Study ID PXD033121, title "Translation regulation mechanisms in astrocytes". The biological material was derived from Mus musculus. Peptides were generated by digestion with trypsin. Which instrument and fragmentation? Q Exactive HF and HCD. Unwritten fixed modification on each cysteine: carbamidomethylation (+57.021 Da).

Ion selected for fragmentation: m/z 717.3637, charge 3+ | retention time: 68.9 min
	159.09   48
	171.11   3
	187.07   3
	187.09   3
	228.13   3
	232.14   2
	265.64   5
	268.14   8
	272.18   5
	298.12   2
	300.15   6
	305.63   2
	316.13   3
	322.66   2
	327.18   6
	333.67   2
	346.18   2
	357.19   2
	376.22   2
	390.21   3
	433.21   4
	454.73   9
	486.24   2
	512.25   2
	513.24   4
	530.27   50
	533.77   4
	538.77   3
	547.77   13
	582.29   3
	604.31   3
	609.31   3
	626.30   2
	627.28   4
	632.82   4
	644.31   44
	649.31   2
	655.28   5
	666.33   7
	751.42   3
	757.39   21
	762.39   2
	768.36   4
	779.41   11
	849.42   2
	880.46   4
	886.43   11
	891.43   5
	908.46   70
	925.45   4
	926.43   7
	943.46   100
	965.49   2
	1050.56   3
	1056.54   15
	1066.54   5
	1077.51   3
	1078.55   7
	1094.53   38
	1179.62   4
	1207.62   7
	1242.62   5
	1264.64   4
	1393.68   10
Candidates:
1. [+42.0106]-QRPGQGLEWIGEINPSNGR, 0.75
Peak identities:
	159.09   48 [Imm-W]
	171.11   3 [int GL]
	187.07   3 [int GE]
	187.09   3 [?]
	228.13   3 [int IN]
	232.14   2 [y2]
	265.64   5 [y5++]
	268.14   8 [?]
	272.18   5 [?]
	298.12   2 [int EW-H2O]
	300.15   6 [int GLE]
	305.63   2 [?]
	316.13   3 [int EW]
	322.66   2 [y6++]
	327.18   6 [b2]
	333.67   2 [b6++]
	346.18   2 [y3]
	357.19   2 [int WIG]
	376.22   2 [?]
	390.21   3 [b7++]
	433.21   4 [y4]
	454.73   9 [b8++]
	486.24   2 [int GLEW]
	512.25   2 [y5-H2O]
	513.24   4 [y5-NH3]
	530.27   50 [y5]
	533.77   4 [?]
	538.77   3 [b9-H2O++]
	547.77   13 [b9++]
	582.29   3 [int PGQGLE]
	604.31   3 [b10++]
	609.31   3 [b5]
	626.30   2 [y6-H2O]
	627.28   4 [y6-NH3]
	632.82   4 [b11++]
	644.31   44 [y6]
	649.31   2 [b6-NH3]
	655.28   5 [?]
	666.33   7 [b6]
	751.42   3 [a7]
	757.39   21 [y7]
	762.39   2 [b7-NH3]
	768.36   4 [?]
	779.41   11 [b7]
	849.42   2 [?]
	880.46   4 [a8]
	886.43   11 [y8]
	891.43   5 [b8-NH3]
	908.46   70 [b8]
	925.45   4 [y9-H2O]
	926.43   7 [y9-NH3]
	943.46   100 [y9]
	965.49   2 [?]
	1050.56   3 [?]
	1056.54   15 [y10]
	1066.54   5 [a9]
	1077.51   3 [b9-NH3]
	1078.55   7 [?]
	1094.53   38 [b9]
	1179.62   4 [a10]
	1207.62   7 [b10]
	1242.62   5 [y11]
	1264.64   4 [b11]
	1393.68   10 [b12]